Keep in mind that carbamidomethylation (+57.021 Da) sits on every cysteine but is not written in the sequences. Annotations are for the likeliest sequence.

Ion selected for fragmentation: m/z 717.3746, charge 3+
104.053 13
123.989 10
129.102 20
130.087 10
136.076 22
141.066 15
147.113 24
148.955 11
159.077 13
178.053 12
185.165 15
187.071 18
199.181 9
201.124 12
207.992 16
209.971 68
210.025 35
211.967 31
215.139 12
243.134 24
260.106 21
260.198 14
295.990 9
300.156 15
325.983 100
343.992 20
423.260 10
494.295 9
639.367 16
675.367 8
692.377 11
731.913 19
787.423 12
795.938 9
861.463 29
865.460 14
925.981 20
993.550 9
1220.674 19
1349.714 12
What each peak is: {"M immonium": 104.053, "y1-18": 129.102, "y1-17": 130.087, "Y immonium": 136.076, "y1": 147.113, "a2": 159.077, "b2": 187.071, "y2": 260.198, "b3": 300.156, "y3": 423.260, "y4": 494.295, "y11^2+": 675.367, "y12^2+": 731.913, "y13-17^2+": 787.423, "y13^2+": 795.938, "y14^2+": 861.463, "y7": 865.460, "y15^2+": 925.981, "y8": 993.550, "y10": 1220.674, "y11": 1349.714}
Possible peptides:
- ADLEMQIENLKEELAYLK 99%
Formula: C95H156N22O32S | Error: +2.0 ppm | Bonds covered: 13 of 17 | Taxon: Homo sapiens | Neutral mass: 2149.102 Da | Order taken from the database: A1-D2, N9-L10, E12-L14

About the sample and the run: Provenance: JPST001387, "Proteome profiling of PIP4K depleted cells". This one is from Homo sapiens. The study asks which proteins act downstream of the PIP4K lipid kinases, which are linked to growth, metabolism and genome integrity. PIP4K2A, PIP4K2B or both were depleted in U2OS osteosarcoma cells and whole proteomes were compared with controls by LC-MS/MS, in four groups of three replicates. Recorded for this sample: strain: U2OS; material: cells. Cleavage enzyme: trypsin. The experiment used Q Exactive as its mass spectrometer.